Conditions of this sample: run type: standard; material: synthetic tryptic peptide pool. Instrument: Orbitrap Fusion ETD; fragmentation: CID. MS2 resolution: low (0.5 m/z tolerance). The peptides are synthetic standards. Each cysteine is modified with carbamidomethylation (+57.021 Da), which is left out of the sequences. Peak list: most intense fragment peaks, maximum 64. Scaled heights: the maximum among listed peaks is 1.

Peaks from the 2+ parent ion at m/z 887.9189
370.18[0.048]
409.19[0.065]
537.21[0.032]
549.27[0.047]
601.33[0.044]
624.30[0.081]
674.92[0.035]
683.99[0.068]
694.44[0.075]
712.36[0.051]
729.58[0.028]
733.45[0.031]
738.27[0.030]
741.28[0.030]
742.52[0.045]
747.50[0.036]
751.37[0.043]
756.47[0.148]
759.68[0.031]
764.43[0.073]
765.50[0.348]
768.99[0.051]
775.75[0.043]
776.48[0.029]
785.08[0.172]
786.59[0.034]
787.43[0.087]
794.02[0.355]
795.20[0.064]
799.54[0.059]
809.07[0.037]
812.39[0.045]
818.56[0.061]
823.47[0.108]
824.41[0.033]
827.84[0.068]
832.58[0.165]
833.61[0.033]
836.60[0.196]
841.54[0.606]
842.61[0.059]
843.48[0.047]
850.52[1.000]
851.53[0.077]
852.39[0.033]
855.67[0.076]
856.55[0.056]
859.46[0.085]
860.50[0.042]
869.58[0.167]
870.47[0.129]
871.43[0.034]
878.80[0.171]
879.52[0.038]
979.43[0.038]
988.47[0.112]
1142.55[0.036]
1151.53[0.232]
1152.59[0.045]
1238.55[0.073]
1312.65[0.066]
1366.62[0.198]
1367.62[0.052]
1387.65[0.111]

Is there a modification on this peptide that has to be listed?
Yes. Modification entry: oxidation on M8.

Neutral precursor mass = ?
1773.823 Da, from (m/z − 1.00728) × 2.

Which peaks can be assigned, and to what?
b5-H2O+	370.18
y4+	409.19
y5+	537.21
y6+	624.30
y12++	694.44
b14-H2O++	756.47
b14++	765.50
y7+	787.43
b15++	794.02
y15++	809.07
b16-H2O++ or b9-H2O+	841.54
b16++ or y16-H2O++	850.52
b9+	859.46
b9+ M+1	860.50
precursor-H2O++	878.80
b10+	988.47
b11+	1151.53
b11+ M+1	1152.59
b12+	1238.55
b13+	1366.62
b13+ M+1	1367.62
y12+	1387.65

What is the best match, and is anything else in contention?
GTTGAPKM(ox)VEYSQYGLG (confident, 99%)

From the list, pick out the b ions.
b9, b10, b11, b12, b13, b14 and b15.

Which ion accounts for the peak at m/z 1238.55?
The m/z 1238.55 peak is b12+, meaning the first 12 residues (GTTGAPKMVEYS), charge 1+.